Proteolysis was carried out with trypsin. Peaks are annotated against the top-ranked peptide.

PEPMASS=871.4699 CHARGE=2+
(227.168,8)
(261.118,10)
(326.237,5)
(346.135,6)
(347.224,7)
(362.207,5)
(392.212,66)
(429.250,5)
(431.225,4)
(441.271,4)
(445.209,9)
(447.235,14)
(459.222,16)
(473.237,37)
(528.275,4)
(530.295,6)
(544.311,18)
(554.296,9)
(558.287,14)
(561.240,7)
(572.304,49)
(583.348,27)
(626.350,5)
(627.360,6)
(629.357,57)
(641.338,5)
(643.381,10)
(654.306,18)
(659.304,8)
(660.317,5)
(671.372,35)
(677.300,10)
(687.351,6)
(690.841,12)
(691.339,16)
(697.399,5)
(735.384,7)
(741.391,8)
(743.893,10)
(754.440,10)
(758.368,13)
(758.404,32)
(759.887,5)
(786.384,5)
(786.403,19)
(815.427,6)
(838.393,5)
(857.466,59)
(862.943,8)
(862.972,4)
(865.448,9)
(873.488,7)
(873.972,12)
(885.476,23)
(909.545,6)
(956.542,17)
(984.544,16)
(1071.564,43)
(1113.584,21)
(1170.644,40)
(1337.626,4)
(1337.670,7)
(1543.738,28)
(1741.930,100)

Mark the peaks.
347.224: y3 +SLK
629.357: y6 +PQG
758.404: y7 +E
857.466: y8 +V
956.542: y9 +V
1071.564: y10 +D
1170.644: y11 +V
473.237: b4
572.304: b5 +V
671.372: b6 +V
786.403: b7 +D
885.476: b8 +V
984.544: b9 +V
1113.584: b10 +E
741.391: y7-NH3
626.350: y12-H2O^2
554.296: b5-H2O
544.311: a5
643.381: a6
862.972: prec-NH3^2
1741.930: prec
445.209: internal MDVV
459.222: internal LMDV

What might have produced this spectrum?
LLMDVVDVVEPQGSLK [99%]